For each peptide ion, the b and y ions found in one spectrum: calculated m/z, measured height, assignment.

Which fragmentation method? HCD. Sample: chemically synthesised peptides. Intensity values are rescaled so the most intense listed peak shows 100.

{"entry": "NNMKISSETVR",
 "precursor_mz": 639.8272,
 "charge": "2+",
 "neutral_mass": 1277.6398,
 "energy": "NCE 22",
 "peakList": [[175.119, 12, "y1"], [229.093, 60, "b2"], [360.134, 48, "b3"], [375.235, 8, "y3"], [460.264, 8, "y8^2+"], [488.229, 14, "b4"], [504.278, 6, "y4"], [525.784, 33, "y9^2+"], [582.806, 16, "y10^2+"], [591.310, 21, "y5"], [601.313, 42, "b5"], [678.342, 100, "y6"], [791.426, 97, "y7"], [904.419, 6, "b8"], [919.521, 60, "y8"], [1050.561, 19, "y9"]]}

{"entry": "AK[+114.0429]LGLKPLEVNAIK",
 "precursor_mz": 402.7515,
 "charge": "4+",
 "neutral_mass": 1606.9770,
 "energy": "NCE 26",
 "peakList": [[147.113, 33, "y1"], [157.595, 6, "b2^2+"], [166.121, 2, "y3^2+"], [223.142, 4, "y4^2+"], [242.648, 2, "b4^2+"], [260.197, 32, "y2"], [272.676, 9, "y5^2+"], [314.182, 52, "b2"], [331.234, 33, "y3"], [337.198, 1, "y6^2+"], [355.554, 1, "b9^3+"], [363.237, 3, "b6^2+"], [411.763, 7, "b7^2+"], [427.266, 15, "b3"], [432.275, 11, "y12^3+"], [442.266, 15, "y8^2+"], [445.277, 100, "y4"], [450.270, 4, "b12^3+"], [468.305, 29, "b8^2+"], [484.288, 5, "b4"], [506.314, 20, "y9^2+"], [512.987, 11, "y13^3+"], [532.827, 52, "b9^2+"], [544.345, 46, "y5"], [562.856, 7, "y10^2+"], [582.361, 28, "b10^2+"], [591.366, 77, "y11^2+"], [597.372, 19, "b5"], [639.382, 22, "b11^2+"], [647.908, 55, "y12^2+"], [673.388, 13, "y6"], [725.467, 6, "b6"], [786.472, 4, "y7"], [822.520, 2, "b7"], [883.525, 74, "y8"], [1011.620, 3, "y9"], [1064.646, 2, "b9"]]}

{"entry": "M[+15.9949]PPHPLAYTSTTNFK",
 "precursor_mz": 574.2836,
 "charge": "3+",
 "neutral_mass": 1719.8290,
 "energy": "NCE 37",
 "peakList": [[147.113, 29, "y1"], [245.095, 5, "b2"], [288.634, 3, "b5^2+"], [294.181, 51, "y2"], [342.148, 3, "b3"], [345.176, 22, "b6^2+"], [380.694, 21, "b7^2+"], [408.224, 40, "y3"], [479.207, 60, "b4"], [509.272, 59, "y4"], [610.320, 43, "y5"], [689.344, 21, "b6"], [697.352, 100, "y6"], [760.381, 49, "b7"], [798.399, 67, "y7"], [923.444, 17, "b8"], [961.463, 29, "y8"], [1032.500, 29, "y9"], [1242.636, 21, "y11"]]}

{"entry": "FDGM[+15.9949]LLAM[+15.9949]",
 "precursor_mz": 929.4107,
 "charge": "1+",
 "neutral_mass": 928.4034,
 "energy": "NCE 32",
 "peakList": [[166.053, 49, "y1"], [237.090, 60, "y2"], [263.103, 10, "b2"], [320.124, 52, "b3"], [350.174, 22, "y3"], [463.258, 15, "y4"], [467.159, 100, "b4"], [580.244, 48, "b5"], [693.328, 14, "b6"], [764.365, 6, "b7"]]}

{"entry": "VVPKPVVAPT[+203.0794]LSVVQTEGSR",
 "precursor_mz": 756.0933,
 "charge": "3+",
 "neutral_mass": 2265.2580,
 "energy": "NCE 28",
 "peakList": [[175.119, 6, "y1"], [199.144, 43, "b2"], [296.197, 24, "b3"], [319.172, 26, "y3"], [424.292, 5, "b4"], [448.215, 7, "y4"], [521.345, 54, "b5"], [549.263, 34, "y5"], [620.413, 13, "b6"], [677.321, 68, "y6"], [719.481, 16, "b7"], [776.390, 100, "y7"], [790.519, 62, "b8"], [875.458, 33, "y8"], [962.490, 58, "y9"], [1075.574, 12, "y10"]]}

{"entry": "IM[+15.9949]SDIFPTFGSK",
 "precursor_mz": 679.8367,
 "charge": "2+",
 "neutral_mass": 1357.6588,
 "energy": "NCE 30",
 "peakList": [[147.113, 2, "y1"], [234.145, 3, "y2"], [261.127, 41, "b2"], [291.166, 10, "y3"], [348.159, 6, "b3"], [438.235, 12, "y4"], [463.186, 22, "b4"], [539.282, 4, "y5"], [576.270, 5, "b5"], [623.295, 7, "y11^2+"], [636.335, 84, "y6"], [723.338, 3, "b6"], [783.404, 52, "y7"], [896.488, 21, "y8"], [1011.515, 18, "y9"], [1098.547, 100, "y10"], [1245.582, 6, "y11"]]}